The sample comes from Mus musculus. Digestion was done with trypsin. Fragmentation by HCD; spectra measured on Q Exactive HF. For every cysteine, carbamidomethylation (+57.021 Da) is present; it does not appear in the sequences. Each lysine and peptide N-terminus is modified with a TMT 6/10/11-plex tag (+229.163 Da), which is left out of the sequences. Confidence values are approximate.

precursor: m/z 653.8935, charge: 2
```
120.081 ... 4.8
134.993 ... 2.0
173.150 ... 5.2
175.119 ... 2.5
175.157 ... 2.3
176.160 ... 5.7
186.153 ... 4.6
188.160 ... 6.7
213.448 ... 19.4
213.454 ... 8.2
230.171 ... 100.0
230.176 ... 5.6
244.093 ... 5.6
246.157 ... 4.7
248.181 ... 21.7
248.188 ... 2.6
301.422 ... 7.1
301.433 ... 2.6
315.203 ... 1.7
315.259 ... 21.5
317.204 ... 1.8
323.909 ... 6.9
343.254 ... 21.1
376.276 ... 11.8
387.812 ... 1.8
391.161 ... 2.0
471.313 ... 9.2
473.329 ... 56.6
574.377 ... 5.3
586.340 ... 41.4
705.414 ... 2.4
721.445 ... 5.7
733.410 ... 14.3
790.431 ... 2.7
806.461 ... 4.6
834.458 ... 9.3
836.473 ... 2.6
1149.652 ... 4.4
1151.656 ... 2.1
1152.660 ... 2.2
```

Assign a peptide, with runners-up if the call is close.
IQDFTPK - confident

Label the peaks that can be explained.
376.276,y1+
473.329,y2+
574.377,y3+
721.445,y4+
836.473,y5+
343.254,b1+
471.313,b2+
586.340,b3+
733.410,b4+
834.458,b5+
315.259,a1+
705.414,a4+
806.461,a5+
244.093,int QD
391.161,int QDF
120.081,imm(F)
230.171,tag ion

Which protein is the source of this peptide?
FHF complex subunit HOOK interacting protein 2A (Fhip2a, Q8CDM8), residues 707 to 713.

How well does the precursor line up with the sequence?
The m/z calculates to 653.8922, so the error is +2.0 ppm.

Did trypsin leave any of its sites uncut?
Count: 0.

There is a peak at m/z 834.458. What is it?
m/z 834.458 is due to b5+, that is, the first 5 residues (IQDFT), charge 1+.